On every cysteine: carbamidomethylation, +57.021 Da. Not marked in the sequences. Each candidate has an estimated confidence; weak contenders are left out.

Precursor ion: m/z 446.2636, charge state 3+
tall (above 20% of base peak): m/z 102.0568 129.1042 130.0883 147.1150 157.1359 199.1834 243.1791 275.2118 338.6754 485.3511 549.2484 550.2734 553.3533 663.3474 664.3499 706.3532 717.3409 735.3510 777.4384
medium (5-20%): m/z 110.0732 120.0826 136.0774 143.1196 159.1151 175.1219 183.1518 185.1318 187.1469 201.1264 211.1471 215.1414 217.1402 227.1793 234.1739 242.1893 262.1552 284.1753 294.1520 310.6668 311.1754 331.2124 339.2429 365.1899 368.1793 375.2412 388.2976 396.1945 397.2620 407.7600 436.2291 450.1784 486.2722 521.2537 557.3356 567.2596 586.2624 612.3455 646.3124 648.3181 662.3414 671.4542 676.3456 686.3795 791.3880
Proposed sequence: ENSHVVSVPLKK (0.99)
Modified residues: none | Molecular formula: C59H101N17O18 | Calculated mass: 1335.7510 Da | Error: +13.4 ppm | Explained intensity: 40% | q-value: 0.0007 | Precursor neutral mass: 1335.769 Da | Residues the ladder does not order: E1-V5, S7-V8
Annotated peaks: a1 = 102.0568, imm H = 110.0732, y1-H2O = 129.1042, y1-NH3 = 130.0883, y1 = 147.1150, y4(2+) = 243.1791, y2 = 275.2118, int(PLK) = 339.2429, b7-H2O(2+) = 368.1793, y3 = 388.2976, b4-H2O = 450.1784, y4 = 485.3511, b5-H2O = 549.2484, b5 = 567.2596, b6-H2O = 648.3181, y6 = 671.4542, b7-H2O = 735.3510

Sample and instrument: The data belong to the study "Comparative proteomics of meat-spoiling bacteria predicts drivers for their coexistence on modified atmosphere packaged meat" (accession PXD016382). The peptides come from proteins digested with trypsin. Instrument = Q Exactive HF-X; fragmentation = HCD.